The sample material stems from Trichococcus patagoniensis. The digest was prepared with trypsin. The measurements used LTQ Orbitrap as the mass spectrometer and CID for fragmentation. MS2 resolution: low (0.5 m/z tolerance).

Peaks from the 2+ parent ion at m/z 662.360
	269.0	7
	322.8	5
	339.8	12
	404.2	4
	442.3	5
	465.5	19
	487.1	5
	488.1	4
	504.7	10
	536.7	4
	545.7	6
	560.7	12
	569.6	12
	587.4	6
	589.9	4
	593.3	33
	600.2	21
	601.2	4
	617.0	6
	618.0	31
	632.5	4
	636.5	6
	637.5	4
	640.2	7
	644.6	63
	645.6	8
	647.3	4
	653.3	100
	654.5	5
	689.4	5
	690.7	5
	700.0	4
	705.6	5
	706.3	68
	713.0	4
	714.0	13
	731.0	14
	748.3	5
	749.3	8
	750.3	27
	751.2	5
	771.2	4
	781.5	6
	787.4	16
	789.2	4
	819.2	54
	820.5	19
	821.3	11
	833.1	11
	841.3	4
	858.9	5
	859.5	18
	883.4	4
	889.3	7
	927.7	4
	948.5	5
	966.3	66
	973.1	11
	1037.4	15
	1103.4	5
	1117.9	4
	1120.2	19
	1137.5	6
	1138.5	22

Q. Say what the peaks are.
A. {"593.3": "y5", "706.3": "y6 +I", "819.2": "y7 +I", "966.3": "y8 +F", "1037.4": "y9 +A", "1138.5": "y10 +T", "569.6": "y10++", "618.0": "b6", "731.0": "b7 +I", "973.1": "b9 +QN", "1120.2": "b10 +F", "269.0": "b3-H2O", "339.8": "b4-H2O", "487.1": "b5-H2O", "600.2": "b6-H2O", "841.3": "b8-H2O", "1103.4": "b10-NH3", "653.3": "prec-H2O++"}

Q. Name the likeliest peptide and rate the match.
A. GQTAFIIQNFGK (prob. 0.99)

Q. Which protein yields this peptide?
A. Nucleoside ABC transporter membrane protein (C8U37_10731, A0A2T5ILF9), residues 124 to 135.

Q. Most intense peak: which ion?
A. The peak at m/z 653.3 is the ion prec-H2O++, which here means the whole peptide after loss of water.

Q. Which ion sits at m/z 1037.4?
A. m/z 1037.4 = y9; the last 9 residues (AFIIQNFGK), charge 1+.

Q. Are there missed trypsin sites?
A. No.